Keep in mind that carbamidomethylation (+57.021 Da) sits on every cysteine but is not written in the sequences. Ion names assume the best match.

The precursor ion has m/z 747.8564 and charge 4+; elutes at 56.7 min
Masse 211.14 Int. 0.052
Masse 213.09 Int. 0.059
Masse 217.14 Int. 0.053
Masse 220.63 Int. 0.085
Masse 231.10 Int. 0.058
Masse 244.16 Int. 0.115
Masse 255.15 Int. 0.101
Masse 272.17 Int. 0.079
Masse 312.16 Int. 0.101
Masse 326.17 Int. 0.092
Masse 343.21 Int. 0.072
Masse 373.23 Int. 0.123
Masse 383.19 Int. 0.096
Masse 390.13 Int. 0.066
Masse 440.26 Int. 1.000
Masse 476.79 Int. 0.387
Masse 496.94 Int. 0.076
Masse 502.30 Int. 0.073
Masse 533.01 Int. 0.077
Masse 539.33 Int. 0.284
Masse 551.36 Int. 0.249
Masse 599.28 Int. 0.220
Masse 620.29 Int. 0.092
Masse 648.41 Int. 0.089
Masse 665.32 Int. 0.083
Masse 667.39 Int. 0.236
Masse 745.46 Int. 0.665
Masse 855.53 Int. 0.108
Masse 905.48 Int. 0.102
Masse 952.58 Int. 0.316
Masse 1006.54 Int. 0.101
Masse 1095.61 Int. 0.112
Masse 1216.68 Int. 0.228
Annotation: y4 at 440.26; y5 at 539.33; y6 at 667.39; y2-NH3 at 255.15; y4 2+ at 220.63; y2 at 272.17; y3 at 343.21; int(MEE) at 390.13
Leading candidate: VSKEEETDENETEWLMEEIQVPAPR [0.60]; or anything else [0.40]
Observed mass: 2987.396 Da

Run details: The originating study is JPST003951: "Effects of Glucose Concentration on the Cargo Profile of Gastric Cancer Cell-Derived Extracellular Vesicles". Taxon: Mus musculus. Recorded for this sample: strain: GAN-KP gastric cancer cells; material: extracellular vesicles from conditioned medium. Proteolytic enzyme: trypsin. Data acquired on Q Exactive.